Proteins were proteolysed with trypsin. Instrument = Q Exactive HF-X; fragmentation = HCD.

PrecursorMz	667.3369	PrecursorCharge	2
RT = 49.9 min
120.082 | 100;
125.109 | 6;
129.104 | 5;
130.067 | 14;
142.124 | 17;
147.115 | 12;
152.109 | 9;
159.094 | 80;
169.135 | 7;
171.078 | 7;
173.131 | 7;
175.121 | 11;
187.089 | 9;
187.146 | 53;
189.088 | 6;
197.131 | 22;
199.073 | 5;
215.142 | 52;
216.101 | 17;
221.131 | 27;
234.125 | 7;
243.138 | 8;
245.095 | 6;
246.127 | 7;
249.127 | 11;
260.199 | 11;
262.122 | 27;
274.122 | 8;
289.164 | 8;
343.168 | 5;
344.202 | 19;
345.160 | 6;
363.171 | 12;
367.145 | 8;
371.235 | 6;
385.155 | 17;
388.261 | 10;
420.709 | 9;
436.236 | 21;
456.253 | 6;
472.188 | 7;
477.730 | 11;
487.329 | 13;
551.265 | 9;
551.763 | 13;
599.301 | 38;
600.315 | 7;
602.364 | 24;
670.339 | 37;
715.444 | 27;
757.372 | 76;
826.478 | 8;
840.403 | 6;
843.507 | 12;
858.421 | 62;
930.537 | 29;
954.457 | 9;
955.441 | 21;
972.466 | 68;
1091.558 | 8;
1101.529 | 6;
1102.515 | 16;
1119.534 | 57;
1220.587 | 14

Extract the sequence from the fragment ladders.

The 2+ precursor at m/z 667.3369 corresponds to a neutral mass of 1332.659 Da.

Beginning at water plus a proton (19.018), read the y ions from the C-terminus:
y1 175.121: +156.103 = R
y2 289.164: +114.043 = N
y3 436.236: +147.072 = F
y4 599.301: +163.065 = Y
y5 670.339: +71.038 = A
y6 757.372: +87.033 = S
y7 858.421: +101.049 = T
y8 972.466: +114.045 = N
y9 1119.534: +147.068 = F
y10 1220.587: +101.053 = T
MH+ minus the last y ion: 113.08 = L/I

The peptide that matches is LTFNTSAYFNR, with a calculated mass of 1332.646 Da. The ladders do not distinguish L from I.

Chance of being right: 0.99
Fragment annotation:
imm. F: 120.082
y6: 757.372
y8: 972.466
y7: 858.421
y9: 1119.534
a2: 187.146
b2: 215.142
y4: 599.301
y5: 670.339
FN internal: 262.122
TF-CO internal: 221.131
b2-H2O: 197.131
y3: 436.236
y8-NH3: 955.441
b3-H2O: 344.202
NT internal: 216.101
y9-NH3: 1102.515
y10: 1220.587
y9-NH3++: 551.763
TFN internal: 363.171
y1: 175.121
TF internal: 249.127
y8-H2O++: 477.730
y8-H2O: 954.457
y9-H2O++: 551.265
y7-H2O++: 420.709
y2: 289.164
TS-H2O internal: 171.078
FN-CO internal: 234.125
TS internal: 189.088
y7-H2O: 840.403
y9-H2O: 1101.529
TFN-H2O internal: 345.160
Another precursor seems to contribute: ESWSQIDVQLK (2+), giving y1 147.115, y2 260.199, y3 388.261, y4 487.329, y6 715.444, y7 843.507, y8 930.537